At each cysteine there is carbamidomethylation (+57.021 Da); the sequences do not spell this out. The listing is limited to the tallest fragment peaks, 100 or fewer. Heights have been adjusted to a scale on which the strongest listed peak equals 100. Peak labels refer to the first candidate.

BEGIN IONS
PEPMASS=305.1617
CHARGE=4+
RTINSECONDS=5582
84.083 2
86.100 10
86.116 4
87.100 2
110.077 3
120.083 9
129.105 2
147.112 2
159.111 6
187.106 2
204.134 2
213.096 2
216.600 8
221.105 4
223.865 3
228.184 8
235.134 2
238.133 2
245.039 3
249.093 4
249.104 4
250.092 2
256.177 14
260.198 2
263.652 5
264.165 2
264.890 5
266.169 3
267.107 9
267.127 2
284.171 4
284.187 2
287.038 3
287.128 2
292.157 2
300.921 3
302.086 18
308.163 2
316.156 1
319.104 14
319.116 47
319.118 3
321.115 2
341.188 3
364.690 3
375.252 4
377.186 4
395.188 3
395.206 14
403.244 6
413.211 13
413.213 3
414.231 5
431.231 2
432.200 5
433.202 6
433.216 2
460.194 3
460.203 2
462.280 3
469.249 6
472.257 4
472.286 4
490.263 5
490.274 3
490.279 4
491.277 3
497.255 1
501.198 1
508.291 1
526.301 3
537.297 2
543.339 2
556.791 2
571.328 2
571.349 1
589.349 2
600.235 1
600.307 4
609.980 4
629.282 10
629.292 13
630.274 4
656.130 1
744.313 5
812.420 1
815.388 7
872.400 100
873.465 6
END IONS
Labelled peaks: 147.112 [y_1], 204.134 [y_2], 341.188 [y_3], 469.249 [y_5], 629.282 [y_6], 815.388 [y_8], 256.177 [b_2], 403.244 [b_3], 490.279 [b_4], 589.349 [b_5], 187.106 [y_2-NH3], 395.206 [y_4-NH3], 472.257 [b_4-H2O], 571.328 [b_5-H2O], 395.188 [b_7-NH3(2+)], 228.184 [a_2], 375.252 [a_3], 462.280 [a_4], 120.083 [imm. F]
Assignment: RVFSVCGAHGK
P(correct): 90%
Monoisotopic mass: 1216.6135 Da
Precursor mass error: +3.4 ppm
Share of listed intensity explained: 20%
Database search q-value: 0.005
Protein match: UDP-N-acetylmuramate--L-alanine ligase (murC, O25340)
Residues: 115-125
Protein's organism: Helicobacter pylori

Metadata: Recorded for this sample: organism: Helicobacter pylori. The peptides come from proteins digested with trypsin.